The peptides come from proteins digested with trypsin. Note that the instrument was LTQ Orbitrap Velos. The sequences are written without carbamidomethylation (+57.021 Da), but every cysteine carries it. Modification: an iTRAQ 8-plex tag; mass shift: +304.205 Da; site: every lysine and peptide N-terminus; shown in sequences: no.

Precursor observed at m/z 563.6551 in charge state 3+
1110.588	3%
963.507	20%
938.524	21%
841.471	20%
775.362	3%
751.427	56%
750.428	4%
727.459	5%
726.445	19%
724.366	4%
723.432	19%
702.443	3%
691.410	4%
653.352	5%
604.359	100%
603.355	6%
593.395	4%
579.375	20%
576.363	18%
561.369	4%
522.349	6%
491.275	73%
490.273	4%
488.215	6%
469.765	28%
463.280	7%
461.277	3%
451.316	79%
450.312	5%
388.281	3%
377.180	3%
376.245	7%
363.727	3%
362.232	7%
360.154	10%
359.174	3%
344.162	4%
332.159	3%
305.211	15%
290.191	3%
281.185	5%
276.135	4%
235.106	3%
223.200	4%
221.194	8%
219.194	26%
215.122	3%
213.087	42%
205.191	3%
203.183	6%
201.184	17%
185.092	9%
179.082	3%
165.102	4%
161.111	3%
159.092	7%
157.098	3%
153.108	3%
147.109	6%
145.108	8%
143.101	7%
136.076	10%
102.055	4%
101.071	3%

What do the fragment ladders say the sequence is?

Precursor m/z 563.6551 at 3+ works out to 1687.943 Da neutral mass.

The y ladder begins at 19.018 (water plus a proton) and is read from the C-terminus:
y1 451.316: +432.298 = K(+304.21)
y2 579.375: +128.059 = Q
y3 726.445: +147.070 = F
y4 841.471: +115.026 = D
y5 938.524: +97.053 = P
Delta mass, final y ion to intact peptide (MH+): 750.43 = an unread stretch

b series, N-terminal residue first, counted from a proton (1.007):
b1 362.232: +361.225 = G with the terminal +304.21
b2 491.275: +129.043 = E
b3 604.359: +113.084 = L/I
b4 751.427: +147.068 = F
b6 963.507: +212.080 = a gap that fits D + P (order open)
MH+ less water exceeds the last b ion by 707.43, corresponding to an unread stretch

Spectrum assigned to GELFPDFQK (calc. 1687.939 Da). These steps cannot tell L from I.

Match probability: 99%
Marked peaks:
mz,ion
451.316,y1
579.375,y2
290.191,y2²⁺
726.445,y3
363.727,y3²⁺
841.471,y4
938.524,y5
469.765,y5²⁺
362.232,b1
491.275,b2
604.359,b3
751.427,b4
963.507,b6
561.369,y2-H2O
463.280,a2
576.363,a3
723.432,a4
185.092,PD-CO internal
213.087,PD internal
276.135,FQ internal
360.154,FPD internal
488.215,PDFQ internal
101.071,imm Q
102.055,imm E
305.211,tag ion